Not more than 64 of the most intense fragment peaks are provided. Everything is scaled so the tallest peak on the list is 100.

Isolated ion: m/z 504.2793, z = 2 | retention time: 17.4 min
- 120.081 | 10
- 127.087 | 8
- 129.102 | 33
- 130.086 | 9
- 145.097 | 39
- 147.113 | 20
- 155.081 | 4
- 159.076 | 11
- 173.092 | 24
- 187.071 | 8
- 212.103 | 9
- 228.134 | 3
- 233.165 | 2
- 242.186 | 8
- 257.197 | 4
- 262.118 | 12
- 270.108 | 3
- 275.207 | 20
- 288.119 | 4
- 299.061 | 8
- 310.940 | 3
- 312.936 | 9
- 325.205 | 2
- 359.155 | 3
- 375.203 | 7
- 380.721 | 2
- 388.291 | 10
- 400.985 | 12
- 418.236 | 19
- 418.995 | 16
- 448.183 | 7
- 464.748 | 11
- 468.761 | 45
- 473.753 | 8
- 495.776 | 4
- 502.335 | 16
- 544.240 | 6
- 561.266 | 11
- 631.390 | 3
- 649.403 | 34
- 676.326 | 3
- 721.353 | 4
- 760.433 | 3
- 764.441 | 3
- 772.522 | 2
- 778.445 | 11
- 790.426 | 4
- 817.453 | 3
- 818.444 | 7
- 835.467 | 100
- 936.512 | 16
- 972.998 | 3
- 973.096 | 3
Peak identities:
y1: 147.11
y2: 275.21
y3: 388.29
y4: 502.34
y5: 649.40
y5 2+: 325.21
y6: 778.45
y7: 835.47
y7 2+: 418.24
y8: 936.51
y8 2+: 468.76
b2: 173.09
b4: 359.16
y1-H2O: 129.10
y1-NH3: 130.09
y2-H2O: 257.20
y6-H2O: 760.43
y6-H2O 2+: 380.72
y7-H2O: 817.45
y7-NH3: 818.44
b2-H2O: 155.08
b3-H2O: 212.10
a2: 145.10
TG internal: 159.08
GE internal: 187.07
NL internal: 228.13
LK internal: 242.19
FN internal: 262.12
TGE-H2O internal: 270.11
TGE internal: 288.12
FNL internal: 375.20
GEFN internal: 448.18
imm(F): 120.08
Peptide matches:
  ATGEFNLKK 0.99
Precursor mass error: -0.7 ppm
Share of listed intensity explained: 81%
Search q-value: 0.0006
Source protein: Dynein heavy chain (SS50377_18281, V6LE55)
Order not shown by the fragments: none

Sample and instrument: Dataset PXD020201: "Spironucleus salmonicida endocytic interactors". The sample derives from Spironucleus salmonicida. Conditions of this sample: extract: native anti-HA co-immunoprecipitation eluate. The proteins were cleaved with trypsin. Run on Orbitrap Fusion Lumos.